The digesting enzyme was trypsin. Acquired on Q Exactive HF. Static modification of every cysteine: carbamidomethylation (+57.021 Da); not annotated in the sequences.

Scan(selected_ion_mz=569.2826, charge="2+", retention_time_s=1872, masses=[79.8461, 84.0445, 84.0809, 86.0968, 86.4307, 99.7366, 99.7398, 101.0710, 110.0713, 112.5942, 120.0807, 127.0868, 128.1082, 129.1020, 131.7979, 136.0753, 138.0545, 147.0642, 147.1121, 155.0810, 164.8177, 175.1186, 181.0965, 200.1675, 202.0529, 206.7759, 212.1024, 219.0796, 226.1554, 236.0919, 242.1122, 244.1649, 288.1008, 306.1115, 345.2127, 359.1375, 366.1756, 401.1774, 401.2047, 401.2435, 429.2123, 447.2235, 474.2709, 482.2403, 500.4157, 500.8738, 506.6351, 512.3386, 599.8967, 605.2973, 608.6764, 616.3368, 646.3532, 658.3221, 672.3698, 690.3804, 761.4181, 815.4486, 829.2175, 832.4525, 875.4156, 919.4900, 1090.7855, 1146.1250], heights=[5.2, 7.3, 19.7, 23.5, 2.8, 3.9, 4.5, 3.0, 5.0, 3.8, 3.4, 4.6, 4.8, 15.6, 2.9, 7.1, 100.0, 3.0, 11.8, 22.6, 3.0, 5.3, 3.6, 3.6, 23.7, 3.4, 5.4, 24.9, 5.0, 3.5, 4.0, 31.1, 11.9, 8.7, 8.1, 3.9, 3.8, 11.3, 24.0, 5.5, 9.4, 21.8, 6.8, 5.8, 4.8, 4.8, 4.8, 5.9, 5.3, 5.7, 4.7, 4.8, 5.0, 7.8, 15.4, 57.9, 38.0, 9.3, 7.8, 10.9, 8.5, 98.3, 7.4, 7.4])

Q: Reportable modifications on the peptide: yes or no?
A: Yes, it has oxidation on M2.

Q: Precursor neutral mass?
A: 1136.551 Da, i.e. (m/z − 1.00728) × 2.

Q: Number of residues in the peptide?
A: 11 residues long.

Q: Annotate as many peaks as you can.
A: 147.1121 -> y1+ +K | 244.1649 -> y2+ +P | 345.2127 -> y3+ +T | 690.3804 -> y6+ +PTF | 761.4181 -> y7+ +A | 832.4525 -> y8+ +A | 919.4900 -> y9+ +S | 219.0796 -> b2+ +AM[+15.9949] | 306.1115 -> b3+ +S | 129.1020 -> y1-H2O+ | 226.1554 -> y2-H2O+ | 474.2709 -> y4-H2O+ | 672.3698 -> y6-H2O+ | 155.0810 -> b2-CH4SO+ | 242.1122 -> b3-CH4SO+ | 288.1008 -> b3-H2O+ | 359.1375 -> b4-H2O+ | 447.2235 -> int. PTFT | 84.0809 -> imm K-NH3 | 120.0807 -> imm F

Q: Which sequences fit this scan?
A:
1. AM[+15.9949]SAAPTFTPK: very high

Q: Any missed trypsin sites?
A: No.